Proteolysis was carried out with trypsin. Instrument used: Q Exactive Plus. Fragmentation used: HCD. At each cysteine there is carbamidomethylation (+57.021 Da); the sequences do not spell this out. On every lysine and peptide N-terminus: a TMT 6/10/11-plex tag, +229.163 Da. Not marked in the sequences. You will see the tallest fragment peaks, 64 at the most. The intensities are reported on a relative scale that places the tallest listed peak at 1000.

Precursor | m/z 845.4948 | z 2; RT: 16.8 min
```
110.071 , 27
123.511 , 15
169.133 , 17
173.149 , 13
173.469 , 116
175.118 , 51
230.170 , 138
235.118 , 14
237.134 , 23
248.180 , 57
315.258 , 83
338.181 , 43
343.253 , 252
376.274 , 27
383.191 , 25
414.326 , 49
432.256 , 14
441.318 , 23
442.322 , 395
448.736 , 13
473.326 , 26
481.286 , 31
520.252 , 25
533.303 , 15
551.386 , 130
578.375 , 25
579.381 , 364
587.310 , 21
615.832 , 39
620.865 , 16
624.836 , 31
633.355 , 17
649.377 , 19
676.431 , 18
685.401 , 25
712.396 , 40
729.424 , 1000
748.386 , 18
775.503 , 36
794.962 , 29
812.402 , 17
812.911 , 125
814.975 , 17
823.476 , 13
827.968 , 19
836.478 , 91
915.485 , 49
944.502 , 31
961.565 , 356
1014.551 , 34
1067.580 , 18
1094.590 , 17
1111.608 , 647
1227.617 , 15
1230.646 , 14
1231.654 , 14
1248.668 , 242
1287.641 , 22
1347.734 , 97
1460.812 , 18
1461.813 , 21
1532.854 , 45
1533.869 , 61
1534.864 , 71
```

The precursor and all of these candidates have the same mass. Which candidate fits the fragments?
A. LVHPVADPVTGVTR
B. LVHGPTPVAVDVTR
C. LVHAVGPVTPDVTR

The answer is LVHPVADPVTGVTR, option A.

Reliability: firm, 99%
Peak annotations: 175.118 y1, 432.256 y4, 533.303 y5, 729.424 y7, 915.485 y9, 1014.551 y10, 1111.608 y11, 1248.668 y12, 624.836 y12 2+, 1347.734 y13, 343.253 b1, 442.322 b2, 579.381 b3, 676.431 b4, 775.503 b5, 961.565 b7, 481.286 b7 2+, 712.396 y7-NH3, 1094.590 y11-NH3, 1230.646 y12-H2O, 615.832 y12-H2O 2+, 620.865 b10-H2O 2+, 649.377 b11-H2O 2+, 315.258 a1, 414.326 a2, 551.386 a3, 235.118 HP internal, 237.134 VH internal, 383.191 PVAD internal, 110.071 imm(H), 230.170 whole tag, 1231.654 y12-H2O iso1